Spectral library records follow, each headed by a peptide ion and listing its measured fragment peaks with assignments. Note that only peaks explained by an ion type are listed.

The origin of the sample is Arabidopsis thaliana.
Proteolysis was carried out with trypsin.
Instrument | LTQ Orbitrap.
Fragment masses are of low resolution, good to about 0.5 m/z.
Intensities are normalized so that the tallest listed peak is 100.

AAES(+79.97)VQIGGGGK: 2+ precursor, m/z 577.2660
779.2 12 (b7)
738.4 7 (b8-H3PO4)
617.3 7 (y7 iso1)
616.5 25 (y7)
568.3 52 (precursor-H2O++)
539.1 5 (b5 iso1)
538.2 47 (b5)
528.2 100 (precursor-H3PO4++)
488.5 16 (y6)
457.4 8 (y10-H3PO4++)
440.2 12 (b5-H3PO4)
375.3 25 (y5)
318.3 4 (y4)
261.2 4 (y3)
Est. probability: 99%